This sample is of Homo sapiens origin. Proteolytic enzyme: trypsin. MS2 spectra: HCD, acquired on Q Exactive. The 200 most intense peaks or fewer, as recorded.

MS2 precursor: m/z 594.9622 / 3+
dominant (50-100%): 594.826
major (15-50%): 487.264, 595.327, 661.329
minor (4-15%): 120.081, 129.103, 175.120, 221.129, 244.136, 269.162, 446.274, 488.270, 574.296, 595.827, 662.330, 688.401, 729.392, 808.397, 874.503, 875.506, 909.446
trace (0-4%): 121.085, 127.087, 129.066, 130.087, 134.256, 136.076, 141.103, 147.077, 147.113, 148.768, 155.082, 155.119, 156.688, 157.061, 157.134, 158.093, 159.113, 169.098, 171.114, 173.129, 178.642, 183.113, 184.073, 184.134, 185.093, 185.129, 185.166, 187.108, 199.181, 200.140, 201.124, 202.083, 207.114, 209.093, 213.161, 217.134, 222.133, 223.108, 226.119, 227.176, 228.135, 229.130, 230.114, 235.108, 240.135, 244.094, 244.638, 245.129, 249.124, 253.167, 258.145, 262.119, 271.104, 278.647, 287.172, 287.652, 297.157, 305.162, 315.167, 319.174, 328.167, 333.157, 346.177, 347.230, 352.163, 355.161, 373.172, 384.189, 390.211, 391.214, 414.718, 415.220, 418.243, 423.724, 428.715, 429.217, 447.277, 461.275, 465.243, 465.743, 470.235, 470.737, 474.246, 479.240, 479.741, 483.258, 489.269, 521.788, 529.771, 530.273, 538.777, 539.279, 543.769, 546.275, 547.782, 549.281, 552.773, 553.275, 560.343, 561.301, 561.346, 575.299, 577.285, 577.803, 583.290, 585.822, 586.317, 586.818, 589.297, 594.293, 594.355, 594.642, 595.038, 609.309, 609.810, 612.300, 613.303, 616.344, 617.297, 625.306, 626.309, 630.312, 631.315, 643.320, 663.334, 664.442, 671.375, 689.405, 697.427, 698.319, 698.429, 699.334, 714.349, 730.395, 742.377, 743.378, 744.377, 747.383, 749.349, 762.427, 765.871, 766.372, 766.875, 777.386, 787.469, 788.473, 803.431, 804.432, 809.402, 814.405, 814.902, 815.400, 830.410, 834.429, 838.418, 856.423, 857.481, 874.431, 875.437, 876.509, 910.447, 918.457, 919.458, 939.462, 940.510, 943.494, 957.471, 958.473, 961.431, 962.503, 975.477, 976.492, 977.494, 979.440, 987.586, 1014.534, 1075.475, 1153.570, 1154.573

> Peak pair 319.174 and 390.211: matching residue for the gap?
Taking the difference yields 71.037, in agreement with alanine (A), residue mass 71.037.

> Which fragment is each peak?
Imm-F (120.081), Imm-F M+1 (121.085), internal-PA-CO (141.103), y1-NH3 (158.093), internal-PA (169.098), y1 (175.120), internal-SP (185.093), internal-FS-CO (207.114), internal-PF-CO (217.134), internal-FT-CO (221.129), internal-FT-CO M+1 (222.133), internal-FS (235.108), b2-H2O (240.135), y5(2+) (244.136), y5(2+) M+1 (244.638), internal-PF (245.129), internal-FT (249.124), b2 (258.145), y6-H2O(2+) (278.647), y6(2+) (287.652), y3 (319.174), internal-PFT-H2O (328.167), internal-PFT (346.177), b3-H2O (355.161), b3 (373.172), y4 (390.211), y4 M+1 (391.214), b7-H2O(2+) (428.715), y5-NH3 (470.235), b8-H2O(2+) (479.240), b8-H2O(2+) M+1 (479.741), b4-H2O (483.258), y5 (487.264), y5 M+1 (488.270), y5 M+2 (489.269), b9-H2O(2+) (552.773), b9-H2O(2+) M+1 (553.275), y6 (574.296), y6 M+1 (575.299), y11(2+) (577.285), b5-H2O (612.300), b5-H2O M+1 (613.303), b5 (630.312), b5 M+1 (631.315), y7-H2O (643.320), y7 (661.329), y7 M+1 (662.330), y7 M+2 (663.334), y8 (808.397), y8 M+1 (809.402), b7-H2O (856.423), b7 (874.431), b7 M+1 (875.437), y9 (909.446), y9 M+1 (910.447), b8-H2O (957.471), b8-H2O M+1 (958.473), b8 (975.477), y11 (1153.570), y11 M+1 (1154.573)

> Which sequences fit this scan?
{"EKDKEPFTFSSPASGR": "confident"}

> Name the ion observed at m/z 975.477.
m/z 975.477 is due to b8, that is, the first 8 residues (EKDKEPFT), charge 1+.